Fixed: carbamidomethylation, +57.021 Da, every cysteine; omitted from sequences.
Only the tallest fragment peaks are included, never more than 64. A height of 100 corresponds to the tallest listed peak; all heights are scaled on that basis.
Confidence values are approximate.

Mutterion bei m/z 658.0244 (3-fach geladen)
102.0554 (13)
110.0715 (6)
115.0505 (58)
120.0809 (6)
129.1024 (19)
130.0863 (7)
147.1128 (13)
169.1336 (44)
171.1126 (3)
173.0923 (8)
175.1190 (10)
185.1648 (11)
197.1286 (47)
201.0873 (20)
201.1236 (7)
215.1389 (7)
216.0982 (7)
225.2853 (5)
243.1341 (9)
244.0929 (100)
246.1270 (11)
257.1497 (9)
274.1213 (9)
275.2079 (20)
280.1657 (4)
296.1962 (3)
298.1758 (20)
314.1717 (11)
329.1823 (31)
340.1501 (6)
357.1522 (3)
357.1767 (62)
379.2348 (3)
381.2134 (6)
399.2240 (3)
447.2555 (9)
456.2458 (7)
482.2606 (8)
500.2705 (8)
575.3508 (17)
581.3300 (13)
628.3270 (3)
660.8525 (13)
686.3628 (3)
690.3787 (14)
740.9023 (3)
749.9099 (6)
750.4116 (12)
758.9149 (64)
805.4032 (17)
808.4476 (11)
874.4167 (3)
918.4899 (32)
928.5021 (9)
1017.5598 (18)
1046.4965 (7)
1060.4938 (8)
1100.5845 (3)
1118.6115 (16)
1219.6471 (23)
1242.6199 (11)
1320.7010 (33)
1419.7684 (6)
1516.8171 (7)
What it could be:
* (carb)-AEIVPVTTTVLDDKGDKK (confidence 80%)
Observed mass: 1971.051 Da
Fragment assignments: 147.1128 -> y1, 275.2079 -> y2, 447.2555 -> y4, 575.3508 -> y5, 690.3787 -> y6, 805.4032 -> y7, 918.4899 -> y8, 1017.5598 -> y9, 1118.6115 -> y10, 1219.6471 -> y11, 1320.7010 -> y12, 660.8525 -> y12++, 1419.7684 -> y13, 1516.8171 -> y14, 758.9149 -> y14++, 808.4476 -> y15++, 115.0505 -> b1, 244.0929 -> b2, 357.1767 -> b3, 456.2458 -> b4, 129.1024 -> y1-H2O, 130.0863 -> y1-NH3, 1100.5845 -> y10-H2O, 749.9099 -> y14-H2O++, 216.0982 -> a2, 329.1823 -> a3, 169.1336 -> internal VP-CO, 197.1286 -> internal VP, 201.1236 -> internal VT, 215.1389 -> internal EI-CO, 243.1341 -> internal EI, 280.1657 -> internal PVT-H2O, 296.1962 -> internal VPV, 298.1758 -> internal PVT, 399.2240 -> internal PVTT, 500.2705 -> internal PVTTT, 102.0554 -> imm(E)

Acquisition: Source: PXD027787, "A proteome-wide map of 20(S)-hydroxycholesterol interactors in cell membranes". Derived from Mus musculus. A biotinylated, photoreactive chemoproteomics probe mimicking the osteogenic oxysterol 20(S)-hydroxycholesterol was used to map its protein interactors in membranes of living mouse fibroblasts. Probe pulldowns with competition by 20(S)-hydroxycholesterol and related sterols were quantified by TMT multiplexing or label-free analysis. Experimental condition: strain: NIH3T3; material: cell lysate; extract: biotinylated 20(S)-hydroxycholesterol probe pulldown. Digest: trypsin. Peptides were fragmented with HCD.